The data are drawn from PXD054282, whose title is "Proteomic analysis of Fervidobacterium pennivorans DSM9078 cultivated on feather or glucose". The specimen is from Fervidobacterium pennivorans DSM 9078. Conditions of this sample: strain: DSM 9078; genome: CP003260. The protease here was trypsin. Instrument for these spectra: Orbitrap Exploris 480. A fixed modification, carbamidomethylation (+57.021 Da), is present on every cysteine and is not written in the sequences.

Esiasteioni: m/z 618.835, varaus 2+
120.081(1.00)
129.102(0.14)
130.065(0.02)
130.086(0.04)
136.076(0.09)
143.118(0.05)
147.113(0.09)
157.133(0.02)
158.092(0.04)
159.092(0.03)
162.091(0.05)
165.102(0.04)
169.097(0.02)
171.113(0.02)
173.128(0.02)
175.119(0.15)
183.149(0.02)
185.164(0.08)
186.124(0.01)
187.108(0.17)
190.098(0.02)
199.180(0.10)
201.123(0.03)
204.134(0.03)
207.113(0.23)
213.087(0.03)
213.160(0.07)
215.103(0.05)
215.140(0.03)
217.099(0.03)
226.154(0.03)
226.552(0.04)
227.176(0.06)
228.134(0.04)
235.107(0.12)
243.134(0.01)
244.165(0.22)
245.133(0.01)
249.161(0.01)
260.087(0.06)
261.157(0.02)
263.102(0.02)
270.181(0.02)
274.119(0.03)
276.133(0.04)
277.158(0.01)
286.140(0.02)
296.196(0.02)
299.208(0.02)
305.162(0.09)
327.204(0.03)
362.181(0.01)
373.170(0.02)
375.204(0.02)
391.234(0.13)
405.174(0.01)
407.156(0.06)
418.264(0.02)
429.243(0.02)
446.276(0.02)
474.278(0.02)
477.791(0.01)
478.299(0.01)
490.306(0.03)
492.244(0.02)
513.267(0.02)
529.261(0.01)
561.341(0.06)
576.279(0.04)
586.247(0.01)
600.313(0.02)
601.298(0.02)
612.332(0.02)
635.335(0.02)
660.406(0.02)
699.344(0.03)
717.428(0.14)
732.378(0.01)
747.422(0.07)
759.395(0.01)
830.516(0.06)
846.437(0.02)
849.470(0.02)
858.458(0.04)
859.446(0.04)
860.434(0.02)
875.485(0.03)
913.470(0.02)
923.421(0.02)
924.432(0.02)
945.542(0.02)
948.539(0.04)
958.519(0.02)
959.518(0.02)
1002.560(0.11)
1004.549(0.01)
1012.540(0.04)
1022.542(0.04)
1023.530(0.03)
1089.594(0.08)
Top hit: FSGDLGVAVFPK - 99%
Molecular formula: C59H89N13O16
Monoisotopic mass: 1235.6550 Da
Explained intensity: 55%
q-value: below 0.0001
Source protein: Flavoprotein (Ferpe_0432, H9UAM9)
Species: Fervidobacterium pennivorans
Peptide ends: one end was not made by the enzyme
Residues whose order the peaks leave open: none
What each peak is:
y1 147.113
y2 244.165
y3 391.234
y4 490.306
y5 561.341
y6 660.406
y7 717.428
y8 830.516
y9 945.542
y10 1002.560
y11 1089.594
b2 235.107
b4 407.156
b9 846.437
y1-H2O 129.102
y1-NH3 130.086
y2-H2O 226.154
b2-H2O 217.099
b3-H2O 274.119
a2 207.113
int(LG-CO) 143.118
int(LG) 171.113
int(GVA) 228.134
int(SGD) 260.087
int(LGV) 270.181
int(GDL) 286.140
int(GVAV) 327.204
int(SGDL) 373.170
imm(F) 120.081